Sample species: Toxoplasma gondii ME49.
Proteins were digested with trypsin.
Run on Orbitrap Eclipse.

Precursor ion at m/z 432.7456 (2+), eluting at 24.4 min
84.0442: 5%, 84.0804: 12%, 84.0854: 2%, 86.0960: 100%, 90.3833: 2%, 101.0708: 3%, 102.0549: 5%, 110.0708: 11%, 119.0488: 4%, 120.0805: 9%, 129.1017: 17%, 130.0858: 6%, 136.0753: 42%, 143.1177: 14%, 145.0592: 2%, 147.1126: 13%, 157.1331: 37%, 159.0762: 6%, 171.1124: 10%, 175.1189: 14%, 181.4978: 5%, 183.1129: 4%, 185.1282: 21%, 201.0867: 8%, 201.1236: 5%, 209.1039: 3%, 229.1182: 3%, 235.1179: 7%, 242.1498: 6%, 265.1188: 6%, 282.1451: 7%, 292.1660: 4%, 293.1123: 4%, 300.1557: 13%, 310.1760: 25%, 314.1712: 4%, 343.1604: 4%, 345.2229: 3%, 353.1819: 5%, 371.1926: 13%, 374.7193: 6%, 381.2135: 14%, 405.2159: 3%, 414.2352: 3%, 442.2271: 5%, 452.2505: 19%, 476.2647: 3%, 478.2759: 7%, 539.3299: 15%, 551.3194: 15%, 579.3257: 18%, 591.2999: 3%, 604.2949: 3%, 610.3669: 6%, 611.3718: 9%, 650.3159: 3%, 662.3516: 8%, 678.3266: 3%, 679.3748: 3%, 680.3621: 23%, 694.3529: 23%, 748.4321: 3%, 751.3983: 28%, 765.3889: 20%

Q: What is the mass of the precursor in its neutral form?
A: 863.477 Da, the result of (m/z minus 1.00728) times 2.

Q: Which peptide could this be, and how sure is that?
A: LAEVAAYK [0.99]

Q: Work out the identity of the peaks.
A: 84.0442: imm. E-18; 84.0804: imm. K-17; 86.0960: imm. L/I; 102.0549: imm. E; 129.1017: y(1)-18; 130.0858: y(1)-17; 136.0753: imm. Y; 143.1177: internal VA-28; 147.1126: y(1); 157.1331: a(2); 171.1124: internal VA; 185.1282: b(2); 201.0867: internal AE; 201.1236: internal EV-28; 229.1182: internal EV; 242.1498: internal VAA; 282.1451: internal AEV-18; 292.1660: y(2)-18; 300.1557: internal AEV; 310.1760: y(2); 314.1712: b(3); 371.1926: internal AEVA; 381.2135: y(3); 405.2159: internal VAAY; 452.2505: y(4); 551.3194: y(5); 662.3516: y(6)-18; 680.3621: y(6); 751.3983: y(7)

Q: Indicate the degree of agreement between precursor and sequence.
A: Using the theoretical m/z of 432.7449, one obtains an error of +1.6 ppm.

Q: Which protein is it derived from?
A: 14-3-3 superfamily protein (TGME49_227952, A0A125YQT1), residues 252 to 259.

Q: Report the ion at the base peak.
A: The identity of the m/z 86.0960 peak is imm. L/I: the immonium ion of leucine or isoleucine.